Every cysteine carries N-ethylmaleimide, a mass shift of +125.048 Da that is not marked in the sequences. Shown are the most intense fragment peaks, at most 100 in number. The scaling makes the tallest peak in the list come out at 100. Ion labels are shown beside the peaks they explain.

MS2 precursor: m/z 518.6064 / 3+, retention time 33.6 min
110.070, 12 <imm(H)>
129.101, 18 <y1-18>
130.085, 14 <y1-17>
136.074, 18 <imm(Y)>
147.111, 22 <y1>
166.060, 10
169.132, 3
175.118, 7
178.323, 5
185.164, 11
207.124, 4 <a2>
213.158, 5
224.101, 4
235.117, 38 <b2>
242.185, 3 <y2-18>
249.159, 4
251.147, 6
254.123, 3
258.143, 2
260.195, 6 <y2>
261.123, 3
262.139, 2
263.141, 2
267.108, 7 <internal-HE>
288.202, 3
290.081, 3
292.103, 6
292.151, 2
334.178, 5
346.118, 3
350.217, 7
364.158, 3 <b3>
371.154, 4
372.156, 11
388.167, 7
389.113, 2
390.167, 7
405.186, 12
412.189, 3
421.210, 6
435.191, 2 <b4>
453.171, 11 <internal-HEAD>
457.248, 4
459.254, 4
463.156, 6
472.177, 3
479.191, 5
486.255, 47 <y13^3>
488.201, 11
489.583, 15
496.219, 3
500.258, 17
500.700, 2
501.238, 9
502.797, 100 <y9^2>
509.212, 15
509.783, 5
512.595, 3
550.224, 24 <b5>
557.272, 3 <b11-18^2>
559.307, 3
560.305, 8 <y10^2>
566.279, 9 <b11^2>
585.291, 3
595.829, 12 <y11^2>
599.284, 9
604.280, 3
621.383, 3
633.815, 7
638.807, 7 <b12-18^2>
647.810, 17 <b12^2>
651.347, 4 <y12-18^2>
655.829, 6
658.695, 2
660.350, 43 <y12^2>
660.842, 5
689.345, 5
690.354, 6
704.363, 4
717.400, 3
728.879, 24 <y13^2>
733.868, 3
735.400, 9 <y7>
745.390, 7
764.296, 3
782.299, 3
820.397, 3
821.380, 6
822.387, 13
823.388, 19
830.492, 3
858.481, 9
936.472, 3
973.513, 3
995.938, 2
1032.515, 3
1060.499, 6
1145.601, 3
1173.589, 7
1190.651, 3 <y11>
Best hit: PHEADIRPGASYLK (confidence 0.99)
Mods: none; Calculated mass: 1552.7998 Da; Precursor mass error: -1.6 ppm; Bonds covered: 9 of 13; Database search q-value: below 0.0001; Cleavage: one end was not made by the enzyme

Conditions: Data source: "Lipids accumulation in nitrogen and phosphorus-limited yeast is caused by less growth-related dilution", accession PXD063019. The study covers Yarrowia lipolytica and Rhodotorula toruloides. The sample: strain: IFO0880; material: cells; method: label-free data-dependent acquisition, Orbitrap Fusion Lumos. Proteolysis: trypsin. Fragment ions were generated by HCD.